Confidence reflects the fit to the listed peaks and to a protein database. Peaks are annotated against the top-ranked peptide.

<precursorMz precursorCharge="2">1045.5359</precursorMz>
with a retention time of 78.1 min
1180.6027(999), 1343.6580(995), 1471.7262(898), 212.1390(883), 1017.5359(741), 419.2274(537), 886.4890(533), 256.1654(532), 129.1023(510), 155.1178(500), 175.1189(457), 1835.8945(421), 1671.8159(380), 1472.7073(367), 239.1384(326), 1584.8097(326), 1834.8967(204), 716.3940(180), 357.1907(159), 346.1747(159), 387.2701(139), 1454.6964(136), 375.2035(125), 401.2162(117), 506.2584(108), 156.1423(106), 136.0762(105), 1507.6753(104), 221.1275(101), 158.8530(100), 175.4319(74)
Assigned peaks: 175.1189 [y1], 387.2701 [y3], 716.3940 [y6], 886.4890 [y8], 1017.5359 [y9], 1180.6027 [y10], 1343.6580 [y11], 1471.7262 [y12], 1584.8097 [y13], 1671.8159 [y14], 1834.8967 [y15], 256.1654 [b2], 419.2274 [b3], 506.2584 [b4], 1454.6964 [y12-NH3], 239.1384 [b2-NH3], 401.2162 [b3-H2O], 136.0762 [imm. Y], 1835.8945 [y15 isotope]
Top hit: [Delta:H(2)C(2)]-TKYSLQYYMGLAEELVR (75%); another sequence or form (25%)
Measured neutral mass: 2089.057 Da

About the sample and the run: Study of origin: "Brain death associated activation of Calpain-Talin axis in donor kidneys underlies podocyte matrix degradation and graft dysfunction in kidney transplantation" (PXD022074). Species: Homo sapiens. Sample conditions: run type: fraction series; material: kidney cortex biopsy, pooled; fraction: gel slice 06. For digestion, trypsin was used. Instrument used: Q Exactive HF.